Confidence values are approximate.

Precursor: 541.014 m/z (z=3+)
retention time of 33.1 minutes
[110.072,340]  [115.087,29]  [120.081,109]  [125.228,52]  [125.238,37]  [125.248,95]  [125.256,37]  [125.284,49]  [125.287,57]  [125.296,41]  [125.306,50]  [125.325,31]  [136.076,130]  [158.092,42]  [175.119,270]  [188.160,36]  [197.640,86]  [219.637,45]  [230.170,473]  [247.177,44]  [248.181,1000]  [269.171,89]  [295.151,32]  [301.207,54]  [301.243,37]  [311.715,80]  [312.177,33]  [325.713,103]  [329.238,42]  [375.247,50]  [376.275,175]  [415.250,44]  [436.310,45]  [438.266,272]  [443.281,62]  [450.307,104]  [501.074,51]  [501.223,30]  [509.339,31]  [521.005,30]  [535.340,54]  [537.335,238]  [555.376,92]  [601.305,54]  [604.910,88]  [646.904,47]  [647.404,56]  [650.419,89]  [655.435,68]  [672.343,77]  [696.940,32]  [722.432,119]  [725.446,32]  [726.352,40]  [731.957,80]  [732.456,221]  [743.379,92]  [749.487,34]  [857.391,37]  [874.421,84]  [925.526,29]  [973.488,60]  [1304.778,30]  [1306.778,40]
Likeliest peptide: [TMT6plex]-VNVK[TMT6plex]PLVTHR (99%)
Modified residues: a TMT 6/10/11-plex tag on the N-terminus and a TMT 6/10/11-plex tag on K4 | Chemical formula: C68[13C]8H131N19[15N]2O17 | Explained intensity: 32% | Bond coverage: 7 of 9 | Source protein: Sorbitol dehydrogenase (nip7, A0A8C5AGA9) | Position in protein: 436-445 | Observed mass: 1620.020 Da | Residues whose order the peaks leave open: V3-K4, P5-L6
Peak annotations: {"immonium H": 110.072, "y1-NH3": 158.092, "y1": 175.119, "tag ion": 230.170, "y2-NH3": 295.151, "a1": 301.243, "y2": 312.177, "b1": 329.238, "b2": 443.281, "b4++": 450.307, "parent-NH3+++": 535.340, "b6++": 555.376, "b7++": 604.910, "y9++": 646.904, "y9++ iso1": 647.404, "b8++": 655.435, "y6": 722.432}

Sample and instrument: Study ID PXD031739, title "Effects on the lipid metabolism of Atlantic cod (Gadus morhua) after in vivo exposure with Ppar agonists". The sample is from Gadus morhua. Liver lysed in urea, trypsin digested, TMT 10-plex labelled, high-pH reversed-phase fractionated into 8 fractions, 2-hour nano-LC gradient, Q Exactive HF. The enzyme used for digestion was trypsin. The fragments were produced by HCD.